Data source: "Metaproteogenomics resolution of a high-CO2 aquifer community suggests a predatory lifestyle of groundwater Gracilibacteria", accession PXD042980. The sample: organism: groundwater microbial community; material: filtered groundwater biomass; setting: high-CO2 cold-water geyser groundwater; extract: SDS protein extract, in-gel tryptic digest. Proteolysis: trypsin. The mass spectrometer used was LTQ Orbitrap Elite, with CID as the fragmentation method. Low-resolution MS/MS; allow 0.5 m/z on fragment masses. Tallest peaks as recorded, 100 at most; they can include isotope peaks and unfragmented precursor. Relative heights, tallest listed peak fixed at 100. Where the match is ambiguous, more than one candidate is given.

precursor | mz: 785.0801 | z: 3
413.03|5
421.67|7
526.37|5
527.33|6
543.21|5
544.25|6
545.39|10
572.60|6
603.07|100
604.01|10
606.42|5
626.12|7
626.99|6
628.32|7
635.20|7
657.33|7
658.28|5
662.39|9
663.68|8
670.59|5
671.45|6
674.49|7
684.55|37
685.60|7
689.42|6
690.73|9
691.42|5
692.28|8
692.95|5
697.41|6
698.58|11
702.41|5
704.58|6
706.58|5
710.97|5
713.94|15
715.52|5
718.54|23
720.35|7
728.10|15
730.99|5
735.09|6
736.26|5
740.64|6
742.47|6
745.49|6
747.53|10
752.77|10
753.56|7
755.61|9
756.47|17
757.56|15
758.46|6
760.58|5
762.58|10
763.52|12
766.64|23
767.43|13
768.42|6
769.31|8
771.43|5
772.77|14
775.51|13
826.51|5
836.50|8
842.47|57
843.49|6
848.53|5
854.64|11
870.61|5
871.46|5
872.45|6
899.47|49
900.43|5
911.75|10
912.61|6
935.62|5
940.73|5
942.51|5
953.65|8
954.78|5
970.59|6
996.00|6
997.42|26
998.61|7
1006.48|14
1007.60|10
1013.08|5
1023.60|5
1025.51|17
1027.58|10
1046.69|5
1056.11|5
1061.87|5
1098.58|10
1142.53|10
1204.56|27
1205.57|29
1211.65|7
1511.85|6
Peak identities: y5 (603.07); y8 (842.47); y9 (899.47); y14++ (684.55); b15++ (756.47); b14++ (728.10); y20++ (1006.48); y11 (1027.58); b10 (1098.58); y5 M+1 (604.01); y12 (1142.53); b15-H2O++ or y22+++ (747.53); b12++ (663.68); b11 (1211.65); y6 (674.49); y6-NH3 (657.33); y10 (970.59); b5 (527.33); y8 M+1 (843.49); b15 (1511.85); y7 (745.49); b8 (872.45); b11++ (606.42); b7 (771.43); y21++ (1056.11); y9 M+1 (900.43)
Best match: IEVGKEN(+0.98)TIIIDGAGPAADIEAR, probability 0.95
Modified residues: deamidation on N7
Bond coverage: 15 of 22